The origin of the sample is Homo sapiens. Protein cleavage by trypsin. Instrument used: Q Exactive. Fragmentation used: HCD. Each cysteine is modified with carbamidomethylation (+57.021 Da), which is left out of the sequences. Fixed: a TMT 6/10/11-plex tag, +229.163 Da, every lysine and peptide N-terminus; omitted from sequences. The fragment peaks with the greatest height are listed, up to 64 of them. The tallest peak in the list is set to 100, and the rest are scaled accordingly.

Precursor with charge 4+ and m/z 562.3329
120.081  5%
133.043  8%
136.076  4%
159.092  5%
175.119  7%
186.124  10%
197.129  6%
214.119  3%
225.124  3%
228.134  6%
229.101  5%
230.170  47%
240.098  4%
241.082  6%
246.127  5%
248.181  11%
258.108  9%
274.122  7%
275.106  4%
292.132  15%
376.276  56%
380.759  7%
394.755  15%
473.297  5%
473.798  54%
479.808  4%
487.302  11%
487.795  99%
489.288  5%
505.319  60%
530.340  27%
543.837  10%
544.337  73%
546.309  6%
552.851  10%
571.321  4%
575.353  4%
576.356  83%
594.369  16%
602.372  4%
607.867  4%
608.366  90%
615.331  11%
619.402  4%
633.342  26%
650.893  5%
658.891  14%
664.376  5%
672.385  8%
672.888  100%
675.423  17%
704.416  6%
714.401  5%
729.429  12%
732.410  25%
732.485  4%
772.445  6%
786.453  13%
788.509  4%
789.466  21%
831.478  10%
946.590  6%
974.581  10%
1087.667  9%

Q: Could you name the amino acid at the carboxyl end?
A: It is lysine (K).

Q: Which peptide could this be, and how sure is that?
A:
1) KGGSWIQEINVAEK (confidence 99%)

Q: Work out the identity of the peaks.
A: 159.092 = imm. W | 186.124 = internal NV-CO | 214.119 = internal NV | 228.134 = internal IN | 230.170 = intact tag | 240.098 = internal QE-H2O | 258.108 = internal QE | 376.276 = y1 | 394.755 = b4^2 | 487.795 = b5^2 | 505.319 = y2 | 544.337 = b6^2 | 571.321 = y8-H2O^2 | 576.356 = y3 | 608.366 = b7^2 | 664.376 = b8-NH3^2 | 672.888 = b8^2 | 675.423 = y4 | 729.429 = b9^2 | 772.445 = y5-NH3 | 786.453 = b10^2 | 788.509 = b4 | 789.466 = y5 | 946.590 = a5 | 974.581 = b5 | 1087.667 = b6

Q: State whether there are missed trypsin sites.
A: missed=1; after K1.

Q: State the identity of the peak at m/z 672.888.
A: The ion at m/z 672.888 is b8^2, corresponding to the first 8 residues (KGGSWIQE), charge 2+.

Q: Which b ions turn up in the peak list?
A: b4, b5, b6, b7, b8, b9 and b10.